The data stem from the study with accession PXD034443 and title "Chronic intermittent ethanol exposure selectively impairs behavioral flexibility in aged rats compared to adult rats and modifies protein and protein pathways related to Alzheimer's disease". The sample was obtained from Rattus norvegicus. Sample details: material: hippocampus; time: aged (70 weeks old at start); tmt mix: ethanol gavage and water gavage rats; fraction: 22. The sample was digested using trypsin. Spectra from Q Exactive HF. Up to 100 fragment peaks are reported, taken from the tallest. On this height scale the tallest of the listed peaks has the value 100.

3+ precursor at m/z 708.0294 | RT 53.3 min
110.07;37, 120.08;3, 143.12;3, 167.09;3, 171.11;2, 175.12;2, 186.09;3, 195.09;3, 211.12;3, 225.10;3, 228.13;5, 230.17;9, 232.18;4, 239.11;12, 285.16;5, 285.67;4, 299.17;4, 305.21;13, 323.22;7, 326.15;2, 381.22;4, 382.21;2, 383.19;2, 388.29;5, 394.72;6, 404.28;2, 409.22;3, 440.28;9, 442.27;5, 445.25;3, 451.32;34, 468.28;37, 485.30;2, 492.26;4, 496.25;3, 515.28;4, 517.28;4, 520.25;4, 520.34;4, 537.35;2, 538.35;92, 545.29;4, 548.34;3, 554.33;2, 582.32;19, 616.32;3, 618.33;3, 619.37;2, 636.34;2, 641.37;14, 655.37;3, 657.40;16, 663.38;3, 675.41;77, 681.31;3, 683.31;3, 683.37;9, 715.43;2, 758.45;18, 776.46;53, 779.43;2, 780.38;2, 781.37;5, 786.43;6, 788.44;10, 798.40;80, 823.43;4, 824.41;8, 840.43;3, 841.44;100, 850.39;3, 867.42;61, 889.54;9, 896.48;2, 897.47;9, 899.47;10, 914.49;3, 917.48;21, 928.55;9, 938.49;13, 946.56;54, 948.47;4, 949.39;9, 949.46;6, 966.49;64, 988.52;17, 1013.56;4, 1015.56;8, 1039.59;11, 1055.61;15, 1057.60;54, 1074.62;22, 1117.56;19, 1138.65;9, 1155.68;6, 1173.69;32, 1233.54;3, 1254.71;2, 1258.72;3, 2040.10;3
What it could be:
1. (+304.21)-YNTDC(+47.98)VQGLTHSK(+304.21) (0.90)
Molecular formula: C77[13C]14H146N20[15N]4O31S | Error: +0.3 ppm | Backbone bonds with an ion: 12 of 12 | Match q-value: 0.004 | Organism: Rattus norvegicus | Precursor neutral mass: 2121.066 Da | Residues whose order the peaks leave open: none
Interpreted peaks:
538.35 y2
798.40 b4
675.41 y3
946.56 y6
1057.60 y7-NH3
776.46 y4
110.07 imm H
468.28 b1
451.32 y1
1173.69 y8
1074.62 y7
582.32 b2
758.45 y4-H2O
657.40 y3-H2O
305.21 intact tag
239.11 int(TH)
889.54 y5
928.55 y6-H2O
683.37 b3
440.28 a1
949.39 b5
1155.68 y8-H2O
285.16 int(VQG)
781.37 b4-NH3
228.13 int(VQ)
520.34 y2-H2O
299.17 int(QGL)
655.37 a3
186.09 int(QG)
211.12 int(TH-CO)
225.10 int(HS)
143.12 int(GL-CO)
1233.54 b8
409.22 int(GLTH)
780.38 b4-H2O
554.33 a2
326.15 int(THS)
171.11 int(GL)